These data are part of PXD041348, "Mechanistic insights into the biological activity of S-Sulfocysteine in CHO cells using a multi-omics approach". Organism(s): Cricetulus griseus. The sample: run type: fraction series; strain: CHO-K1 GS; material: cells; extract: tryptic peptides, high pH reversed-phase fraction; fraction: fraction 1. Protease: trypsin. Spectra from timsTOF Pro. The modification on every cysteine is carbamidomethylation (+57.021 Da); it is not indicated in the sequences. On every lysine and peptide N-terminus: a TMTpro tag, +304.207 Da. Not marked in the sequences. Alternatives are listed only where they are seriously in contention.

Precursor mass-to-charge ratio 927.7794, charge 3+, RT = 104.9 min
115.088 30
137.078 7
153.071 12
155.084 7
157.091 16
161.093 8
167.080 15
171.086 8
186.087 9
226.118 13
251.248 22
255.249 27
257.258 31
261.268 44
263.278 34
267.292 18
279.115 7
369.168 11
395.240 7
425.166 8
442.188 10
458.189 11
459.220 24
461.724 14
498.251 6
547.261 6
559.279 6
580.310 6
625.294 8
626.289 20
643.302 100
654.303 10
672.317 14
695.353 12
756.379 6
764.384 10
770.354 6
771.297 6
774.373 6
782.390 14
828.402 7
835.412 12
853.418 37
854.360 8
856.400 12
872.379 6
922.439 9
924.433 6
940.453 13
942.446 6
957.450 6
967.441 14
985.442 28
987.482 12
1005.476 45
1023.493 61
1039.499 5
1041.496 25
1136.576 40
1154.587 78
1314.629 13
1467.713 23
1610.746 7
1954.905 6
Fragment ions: y_6 at 643.302; b_9 at 1154.587; b_8-H2O at 1023.493; b_9-H2O at 1136.576; b_6 at 853.418; b_8 at 1041.496; y_4 at 459.220; b_12 at 1467.713; y_6-NH3 at 626.289; b_5 at 782.390; y_13 at 1314.629; internal PQ at 226.118; b_7 at 940.453; b_4 at 695.353; b_6-H2O at 835.412; internal PGTSD at 458.189; y_4-NH3 at 442.188; b_5-H2O at 764.384; b_7-H2O at 922.439; y_6-H2O at 625.294; y_16-NH3 at 1610.746; y_7 at 756.379
Plausible peptides: {"STSDSASTLPDTPGTSDTLPSPQTN": 0.90}
PTMs: only the fixed ones; Chemical formula: C108[13C]7H186N28[15N]2O49; Calculated monoisotopic mass: 2780.3160 Da; Precursor mass error: +0.1 ppm; Explained intensity: 49%; Precursor neutral mass: 2780.316 Da; Peptide ends: one end was not made by the enzyme; Order not fixed by the main ion series: S1-D4, P10-T12, P13-T18, P20-S21, P22-N25